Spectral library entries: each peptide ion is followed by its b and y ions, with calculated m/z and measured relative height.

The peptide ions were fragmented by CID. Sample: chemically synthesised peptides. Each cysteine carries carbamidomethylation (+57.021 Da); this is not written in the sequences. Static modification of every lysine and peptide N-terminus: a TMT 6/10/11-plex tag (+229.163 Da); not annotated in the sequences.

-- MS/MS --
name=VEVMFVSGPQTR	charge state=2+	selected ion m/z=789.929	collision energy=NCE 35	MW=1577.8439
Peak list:
[276.167,3] "y2"
[329.239,31] "b1"
[458.281,85] "b2"
[501.278,15] "y4"
[557.350,56] "b3"
[558.299,39] "y5"
[645.331,56] "y6"
[688.390,73] "b4"
[744.400,41] "y7"
[835.459,68] "b5"
[891.468,66] "y8"
[934.527,75] "b6"
[1021.559,36] "b7"
[1022.509,100] "y9"
[1078.580,22] "b8"
[1121.577,71] "y10"
[1250.620,85] "y11"
[1303.692,7] "b10"
[1404.740,12] "b11"

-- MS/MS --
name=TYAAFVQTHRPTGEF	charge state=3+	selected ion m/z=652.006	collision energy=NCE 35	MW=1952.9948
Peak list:
[422.209,4] "y7^2"
[472.733,9] "y8^2"
[536.762,4] "y9^2"
[550.251,22] "y5"
[565.318,9] "b3"
[586.296,17] "y10^2"
[624.832,100] "b9^2"
[636.355,74] "b4"
[695.349,9] "y12^2"
[702.883,61] "b10^2"
[706.352,22] "y6"
[783.424,48] "b5"
[801.933,4] "b12^2"
[830.444,9] "b13^2"
[843.411,22] "y7"
[882.492,22] "b6"
[894.965,35] "b14^2"
[944.458,22] "y8"
[1010.551,4] "b7"
[1072.517,13] "y9"
[1111.599,4] "b8"

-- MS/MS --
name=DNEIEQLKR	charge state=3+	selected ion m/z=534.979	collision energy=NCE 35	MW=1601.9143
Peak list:
[175.119,12] "y1"
[266.692,3] "y2^2"
[323.234,3] "y3^2"
[345.197,25] "b1"
[387.263,98] "y4^2"
[451.785,4] "y5^2"
[459.240,7] "b2"
[508.327,100] "y6^2"
[572.848,5] "y7^2"
[588.283,81] "b3"
[629.869,86] "y8^2"
[645.461,3] "y3"
[701.367,30] "b4"
[714.909,84] "b8^2"
[773.519,2] "y4"
[830.409,55] "b5"
[902.562,3] "y5"
[958.468,10] "b6"
[1071.552,2] "b7"

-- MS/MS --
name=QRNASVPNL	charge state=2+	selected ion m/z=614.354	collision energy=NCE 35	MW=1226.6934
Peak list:
[246.145,6] "y2"
[343.198,44] "y3"
[350.209,3] "b4^2"
[358.229,2] "b1"
[393.725,11] "b5^2"
[435.743,2] "y8^2"
[442.266,4] "y4"
[443.259,21] "b6^2"
[491.785,20] "b7^2"
[514.330,34] "b2"
[529.298,1] "y5"
[548.807,100] "b8^2"
[600.335,3] "y6"
[628.373,2] "b3"
[699.410,3] "b4"
[786.442,10] "b5"
[870.479,6] "y8"
[885.510,92] "b6"

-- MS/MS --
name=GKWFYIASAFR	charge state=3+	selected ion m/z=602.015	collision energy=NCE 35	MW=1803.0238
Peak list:
[175.119,8] "y1"
[287.192,2] "b1"
[322.187,16] "y2"
[393.224,3] "y3"
[414.224,1] "y7^2"
[415.768,48] "b3^2"
[480.257,13] "y4"
[489.302,77] "b4^2"
[551.294,35] "y5"
[570.834,51] "b5^2"
[580.798,6] "y9^2"
[627.376,78] "b6^2"
[644.450,2] "b2"
[662.895,87] "b7^2"
[664.378,41] "y6"
[706.411,100] "b8^2"
[741.929,55] "b9^2"
[759.427,7] "y10^2"
[815.463,27] "b10^2"
[827.441,45] "y7"
[830.529,3] "b3"
[974.509,19] "y8"
[977.597,2] "b4"
[1140.661,2] "b5"
[1160.589,7] "y9"

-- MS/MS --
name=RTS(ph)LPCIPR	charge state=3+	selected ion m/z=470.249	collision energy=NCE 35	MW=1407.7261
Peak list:
[175.119,3] "y1"
[193.639,3] "b1^2"
[244.163,6] "b2^2"
[272.172,11] "y2"
[273.147,3] "y4^2"
[321.673,32] "y5^2"
[327.662,11] "b3^2"
[378.215,4] "y6^2"
[384.204,3] "b4^2"
[385.256,6] "y3"
[386.271,3] "b1"
[461.714,1] "y7^2"
[487.319,1] "b2"
[512.238,1] "y8^2"
[512.746,7] "b6^2"
[545.286,9] "y4"
[569.288,19] "b7^2"
[617.814,1] "b8^2"
[642.339,100] "y5"
[755.423,19] "y6"
[767.401,2] "b4"

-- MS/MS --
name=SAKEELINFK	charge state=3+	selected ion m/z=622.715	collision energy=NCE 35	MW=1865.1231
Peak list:
[188.642,1] "y1^2"
[317.202,4] "b1"
[373.252,6] "b3^2"
[375.739,1] "y4^2"
[376.276,23] "y1"
[388.239,2] "b2"
[437.774,27] "b4^2"
[502.295,100] "b5^2"
[523.344,28] "y2"
[558.837,80] "b6^2"
[615.379,25] "b7^2"
[637.387,53] "y3"
[672.400,57] "b8^2"
[739.953,8] "y8^2"
[745.497,13] "b3"
[750.471,29] "y4"
[775.471,19] "y9^2"
[863.555,24] "y5"
[874.540,2] "b4"
[992.598,8] "y6"
[1003.582,4] "b5"
[1116.667,5] "b6"
[1121.640,3] "y7"
[1229.751,4] "b7"
[1343.793,2] "b8"

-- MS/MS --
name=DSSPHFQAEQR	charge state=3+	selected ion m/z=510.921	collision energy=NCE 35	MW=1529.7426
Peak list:
[175.119,5] "y1"
[303.178,46] "y2"
[345.197,19] "b1"
[377.190,100] "b5^2"
[389.696,6] "y6^2"
[432.229,12] "b2"
[450.724,28] "b6^2"
[458.225,9] "y7^2"
[503.257,33] "y4"
[514.754,9] "b7^2"
[519.261,29] "b3"
[550.268,21] "y9^2"
[593.784,15] "y10^2"
[614.793,62] "b9^2"
[616.314,12] "b4"
[631.316,48] "y5"
[678.823,8] "b10^2"
[753.373,18] "b5"
[778.384,63] "y6"
[900.441,2] "b6"
[915.443,4] "y7"

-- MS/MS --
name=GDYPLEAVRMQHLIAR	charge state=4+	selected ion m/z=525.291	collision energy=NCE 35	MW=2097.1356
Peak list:
[175.119,2] "y1"
[246.156,1] "y2"
[305.195,2] "y5^2"
[359.240,12] "y3"
[398.901,4] "y10^3"
[402.219,8] "b2"
[434.745,1] "y7^2"
[441.915,7] "y11^3"
[472.324,12] "y4"
[479.610,2] "y12^3"
[511.961,22] "y13^3"
[512.795,7] "y8^2"
[542.947,18] "b12^3"
[562.329,15] "y9^2"
[565.282,52] "b3"
[566.315,20] "y14^3"
[580.642,8] "b13^3"
[597.848,50] "y10^2"
[609.383,3] "y5"
[615.838,3] "b9^2"
[618.336,3] "b14^3"
[642.015,1] "b15^3"
[662.335,100] "b4"
[681.358,3] "b10^2"
[718.911,27] "y12^2"
[737.442,11] "y6"
[745.387,22] "b11^2"
[767.438,4] "y13^2"
[775.419,8] "b5"
[813.917,9] "b12^2"
[904.461,1] "b6"